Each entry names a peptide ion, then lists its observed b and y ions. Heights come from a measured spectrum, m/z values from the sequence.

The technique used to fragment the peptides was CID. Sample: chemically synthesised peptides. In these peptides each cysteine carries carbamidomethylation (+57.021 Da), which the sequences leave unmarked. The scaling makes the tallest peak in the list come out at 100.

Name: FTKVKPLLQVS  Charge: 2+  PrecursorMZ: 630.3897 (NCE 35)
	205.118[5] [y2]
	249.123[10] [b2]
	333.177[5] [y3]
	377.218[13] [b3]
	446.261[5] [y4]
	464.305[4] [b8^2+]
	476.287[46] [b4]
	506.332[32] [y9^2+]
	528.334[70] [b9^2+]
	556.856[10] [y10^2+]
	559.345[4] [y5]
	577.868[100] [b10^2+]
	604.382[24] [b5]
	656.398[35] [y6]
	701.434[2] [b6]
	784.493[33] [y7]
	814.519[15] [b7]
	883.561[32] [y8]
	927.603[37] [b8]
	1011.656[11] [y9]
	1055.661[22] [b9]

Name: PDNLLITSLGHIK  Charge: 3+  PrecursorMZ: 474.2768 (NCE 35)
	147.113[2] [y1]
	199.132[1] [y3^2+]
	213.087[5] [b2]
	227.642[1] [y4^2+]
	260.197[9] [y2]
	284.184[8] [y5^2+]
	327.130[25] [b3]
	378.224[76] [y7^2+]
	397.256[8] [y3]
	434.766[24] [y8^2+]
	440.214[28] [b4]
	454.277[95] [y4]
	491.308[3] [y9^2+]
	547.850[2] [y10^2+]
	553.298[100] [b5]
	567.361[51] [y5]
	581.317[21] [b11^2+]
	604.872[18] [y11^2+]
	637.859[9] [b12^2+]
	654.393[81] [y6]
	662.385[24] [y12^2+]
	666.382[49] [b6]
	755.441[91] [y7]
	767.430[6] [b7]
	854.462[8] [b8]
	868.525[13] [y8]
	1161.626[1] [b11]

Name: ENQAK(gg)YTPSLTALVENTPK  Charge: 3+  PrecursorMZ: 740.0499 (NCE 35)
	244.093[11] [b2]
	343.167[2] [b5^2+]
	344.187[1] [y6^2+]
	345.213[12] [y3]
	372.151[5] [b3]
	400.729[3] [y7^2+]
	424.698[8] [b6^2+]
	436.248[3] [y8^2+]
	443.188[10] [b4]
	459.256[17] [y4]
	475.222[5] [b7^2+]
	486.772[5] [y9^2+]
	523.749[2] [b8^2+]
	543.314[6] [y10^2+]
	567.265[4] [b9^2+]
	586.830[2] [y11^2+]
	588.299[65] [y5]
	623.807[12] [b10^2+]
	635.356[46] [y12^2+]
	674.331[20] [b11^2+]
	685.326[25] [b5]
	685.880[17] [y13^2+]
	687.367[100] [y6]
	709.849[16] [b12^2+]
	766.391[33] [b13^2+]
	767.412[15] [y14^2+]
	800.451[74] [y7]
	815.925[10] [b14^2+]
	848.390[19] [b6]
	871.488[46] [y8]
	880.447[23] [b15^2+]
	888.481[11] [y15^2+]
	923.999[15] [y16^2+]
	937.468[20] [b16^2+]
	949.437[34] [b7]
	972.536[34] [y9]
	987.992[17] [b17^2+]
	1036.518[5] [b18^2+]
	1045.050[2] [y18^2+]
	1046.490[2] [b8]
	1085.620[4] [y10]
	1133.522[3] [b9]
	1172.652[2] [y11]
	1246.606[3] [b10]
	1269.705[8] [y12]

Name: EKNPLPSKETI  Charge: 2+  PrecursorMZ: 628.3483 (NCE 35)
	233.150[5] [y2]
	258.145[7] [b2]
	372.188[25] [b3]
	490.287[4] [y4]
	499.779[4] [y9^2+]
	512.277[4] [b9^2+]
	562.801[25] [b10^2+]
	563.827[54] [y10^2+]
	577.319[7] [y5]
	582.325[20] [b5]
	674.372[100] [y6]
	787.456[5] [y7]
	884.509[68] [y8]
	894.504[5] [b8]
	998.552[30] [y9]
	1023.547[4] [b9]

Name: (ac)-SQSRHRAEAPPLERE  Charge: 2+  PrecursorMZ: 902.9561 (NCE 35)
	304.162[3] [y2]
	501.242[3] [b4]
	652.839[3] [y11^2+]
	730.889[2] [y12^2+]
	740.394[7] [y6]
	751.379[27] [b13^2+]
	774.406[2] [y13^2+]
	794.402[3] [b6]
	811.431[17] [y7]
	829.430[80] [b14^2+]
	838.435[100] [y14^2+]
	865.439[6] [b7]
	940.473[2] [y8]
	994.481[7] [b8]
	1011.511[5] [y9]
	1065.518[4] [b9]
	1304.671[2] [y11]
	1501.751[5] [b13]

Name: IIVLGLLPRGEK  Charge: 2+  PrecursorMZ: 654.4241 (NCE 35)
	227.175[27] [b2]
	326.244[29] [b3]
	333.177[2] [y3]
	435.264[6] [y8^2+]
	439.328[5] [b4]
	489.278[2] [y4]
	491.806[27] [y9^2+]
	496.349[20] [b5]
	541.340[73] [y10^2+]
	581.371[6] [b11^2+]
	586.331[69] [y5]
	597.882[13] [y11^2+]
	609.433[28] [b6]
	699.415[39] [y6]
	722.517[10] [b7]
	812.499[25] [y7]
	869.520[100] [y8]
	975.671[3] [b9]
	982.604[44] [y9]
	1081.673[26] [y10]
	1161.735[5] [b11]

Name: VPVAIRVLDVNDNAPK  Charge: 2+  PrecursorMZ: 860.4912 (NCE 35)
	244.166[4] [y2]
	315.203[3] [y3]
	367.234[1] [b4]
	429.246[18] [y4]
	480.318[2] [b5]
	544.273[3] [y5]
	588.859[1] [b11^2+]
	636.419[7] [b6]
	646.372[4] [b12^2+]
	658.315[9] [y6]
	703.394[4] [b13^2+]
	712.896[5] [y13^2+]
	735.488[4] [b7]
	738.912[11] [b14^2+]
	757.384[64] [y7]
	762.431[2] [y14^2+]
	787.438[4] [b15^2+]
	810.957[11] [y15^2+]
	848.572[15] [b8]
	872.411[8] [y8]
	963.599[100] [b9]
	985.495[5] [y9]
	1062.667[17] [b10]
	1084.563[5] [y10]
	1176.710[9] [b11]
	1240.664[2] [y11]
	1291.737[49] [b12]
	1405.780[10] [b13]
	1424.786[1] [y13]
	1476.817[63] [b14]

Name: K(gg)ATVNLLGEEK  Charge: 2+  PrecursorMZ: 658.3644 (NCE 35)
	276.155[12] [y2]
	288.155[1] [y5^2+]
	314.182[42] [b2]
	344.697[4] [y6^2+]
	371.216[5] [b6^2+]
	401.719[2] [y7^2+]
	405.198[6] [y3]
	415.230[19] [b3]
	427.758[3] [b7^2+]
	456.269[4] [b8^2+]
	462.219[41] [y4]
	514.298[15] [b4]
	520.790[2] [b9^2+]
	537.295[8] [y10^2+]
	575.304[23] [y5]
	585.312[9] [b10^2+]
	628.341[19] [b5]
	688.388[18] [y6]
	741.425[14] [b6]
	802.430[36] [y7]
	854.509[40] [b7]
	901.499[34] [y8]
	911.531[8] [b8]
	1002.547[100] [y9]
	1040.573[14] [b9]
	1073.584[14] [y10]
	1169.616[13] [b10]

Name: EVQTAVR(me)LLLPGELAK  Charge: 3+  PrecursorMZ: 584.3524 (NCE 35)
	229.118[3] [b2]
	307.679[17] [y6^2+]
	357.177[2] [b3]
	364.221[6] [y7^2+]
	399.727[2] [b7^2+]
	456.269[6] [b8^2+]
	458.225[1] [b4]
	477.305[1] [y9^2+]
	512.811[28] [b9^2+]
	517.298[4] [y5]
	529.262[3] [b5]
	562.364[59] [y10^2+]
	569.353[51] [b10^2+]
	611.898[29] [y11^2+]
	614.351[100] [y6]
	628.330[42] [b6]
	647.416[18] [y12^2+]
	697.940[29] [y13^2+]
	727.435[41] [y7]
	761.969[37] [y14^2+]
	802.972[1] [b15^2+]
	840.519[5] [y8]
	911.531[2] [b8]
	953.603[2] [y9]
	1024.615[1] [b9]
	1123.720[1] [y10]
	1137.699[1] [b10]

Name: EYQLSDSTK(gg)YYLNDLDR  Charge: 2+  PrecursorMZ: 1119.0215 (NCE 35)
	403.230[42] [y3]
	421.172[7] [b3]
	518.257[15] [y4]
	534.256[6] [b4]
	621.288[3] [b5]
	632.300[42] [y5]
	707.852[1] [y10^2+]
	736.315[5] [b6]
	745.384[60] [y6]
	746.833[19] [b11^2+]
	751.368[3] [y11^2+]
	808.881[1] [y12^2+]
	823.347[3] [b7]
	852.397[8] [y13^2+]
	908.447[100] [y7]
	924.395[4] [b8]
	972.969[5] [y15^2+]
	1054.500[11] [y16^2+]
	1071.510[90] [y8]
	1166.532[12] [b9]
	1313.648[29] [y9]
	1329.596[15] [b10]
	1414.696[19] [y10]
	1492.659[11] [b11]
	1501.728[34] [y11]
	1605.743[10] [b12]
	1616.755[22] [y12]
	1703.787[33] [y13]
	1719.786[4] [b13]
	1816.871[12] [y14]
	1834.813[4] [b14]
	1947.897[2] [b15]

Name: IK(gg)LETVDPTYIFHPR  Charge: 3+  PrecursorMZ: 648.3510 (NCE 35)
	272.172[17] [y2]
	278.653[3] [y4^2+]
	335.195[3] [y5^2+]
	356.229[13] [b2]
	399.740[2] [b6^2+]
	409.231[20] [y3]
	416.727[15] [y6^2+]
	457.253[5] [b7^2+]
	467.251[4] [y7^2+]
	469.313[10] [b3]
	505.779[2] [b8^2+]
	515.777[100] [y8^2+]
	556.299[55] [y4]
	573.291[25] [y9^2+]
	598.356[12] [b4]
	622.825[10] [y10^2+]
	637.835[7] [b10^2+]
	669.383[31] [y5]
	673.349[8] [y11^2+]
	694.377[7] [b11^2+]
	699.404[9] [b5]
	737.870[15] [y12^2+]
	767.911[4] [b12^2+]
	794.412[49] [y13^2+]
	798.472[16] [b6]
	832.446[27] [y6]
	836.441[13] [b13^2+]
	884.967[4] [b14^2+]
	913.499[52] [b7]
	915.481[8] [y14^2+]
	933.494[6] [y7]
	1030.547[14] [y8]
	1111.599[6] [b9]
	1145.574[3] [y9]
	1274.663[3] [b10]
	1534.815[2] [b12]

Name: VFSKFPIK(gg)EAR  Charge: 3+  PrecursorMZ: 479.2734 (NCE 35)
	246.156[2] [y2]
	247.144[8] [b2]
	309.172[2] [y4^2+]
	353.700[1] [b6^2+]
	375.199[3] [y3]
	414.240[3] [y6^2+]
	487.775[1] [y7^2+]
	531.311[1] [b8^2+]
	551.822[2] [y8^2+]
	595.338[100] [y9^2+]
	609.340[1] [b5]
	617.337[4] [y4]
	668.872[14] [y10^2+]
	827.473[2] [y6]
	974.542[1] [y7]

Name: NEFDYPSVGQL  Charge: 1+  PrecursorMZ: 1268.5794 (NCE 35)
	600.335[100] [y6]
	669.251[6] [b5]
	763.398[26] [y7]
	766.304[2] [b6]
	853.336[3] [b7]
	878.425[4] [y8]
	952.405[49] [b8]
	1009.426[7] [b9]
	1025.494[9] [y9]
	1137.485[27] [b10]